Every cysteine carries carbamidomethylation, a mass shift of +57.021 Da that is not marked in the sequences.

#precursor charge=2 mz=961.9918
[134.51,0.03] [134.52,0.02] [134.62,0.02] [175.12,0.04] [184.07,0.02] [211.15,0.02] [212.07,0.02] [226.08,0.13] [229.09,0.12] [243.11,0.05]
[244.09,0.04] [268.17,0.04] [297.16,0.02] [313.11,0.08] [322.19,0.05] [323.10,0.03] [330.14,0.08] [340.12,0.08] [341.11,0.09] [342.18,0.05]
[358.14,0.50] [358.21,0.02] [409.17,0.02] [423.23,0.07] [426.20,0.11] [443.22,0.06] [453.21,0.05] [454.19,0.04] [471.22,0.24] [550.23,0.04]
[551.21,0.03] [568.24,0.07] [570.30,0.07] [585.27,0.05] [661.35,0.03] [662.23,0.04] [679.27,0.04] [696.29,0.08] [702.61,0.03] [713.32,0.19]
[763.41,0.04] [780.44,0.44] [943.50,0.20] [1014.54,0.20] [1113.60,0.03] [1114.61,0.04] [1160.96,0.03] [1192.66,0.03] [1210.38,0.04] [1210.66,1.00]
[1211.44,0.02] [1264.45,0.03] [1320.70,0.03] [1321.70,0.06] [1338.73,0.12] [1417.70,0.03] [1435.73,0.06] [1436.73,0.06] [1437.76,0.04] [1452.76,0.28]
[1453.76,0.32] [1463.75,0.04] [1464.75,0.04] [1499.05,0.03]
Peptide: [Acetyl]-SNNINQPVAYPIFTFR
Assignment confidence: 99%
Share of listed intensity explained: 85% | Backbone bonds with an ion: 13 of 15 | Residues the ladder does not order: S1-N2, P11-I12
Peaks accounted for: 1210.66 (y10+) | 358.14 (b3+) | 780.44 (y6+) | 1453.76 (y12+ isotope) | 1452.76 (y12+) | 471.22 (b4+) | 943.50 (y7+) | 1014.54 (y8+) | 713.32 (b6+) | 226.08 (b2-H2O+) | 229.09 (int. NN) | 1338.73 (y11+) | 341.11 (b3-NH3+) | 330.14 (a3+) | 340.12 (b3-H2O+) | 696.29 (b6-NH3+) | 423.23 (y3+) | 568.24 (b5-NH3+) | 570.30 (y4+) | 1436.73 (y12-NH3+ isotope) | 1435.73 (y12-NH3+) | 1321.70 (y11-NH3+) | 443.22 (a4+) | 322.19 (y2+) | 243.11 (int. NQ) | 342.18 (int. NNI) | 453.21 (b4-H2O+) | 585.27 (b5+) | 454.19 (b4-NH3+) | 175.12 (y1+) | 244.09 (b2+) | 763.41 (y6-NH3+) | 268.17 (int. PVA) | 661.35 (y11-NH3++) | 1192.66 (y10-H2O+) | 1113.60 (y9+) | 1320.70 (y11-H2O+)

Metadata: Recorded for this sample: organism: bacterioplankton community (unclassified bacteria); material: seawater, 0.2-3 µm filter fraction (free-living bacteria); setting: coastal North Sea, 1 m depth, spring phytoplankton bloom; time: sampling day 7; time of day: 9 pm (late); fraction: gel slice 20. The protease used was trypsin. The measurements used Q Exactive as the mass spectrometer and HCD for fragmentation.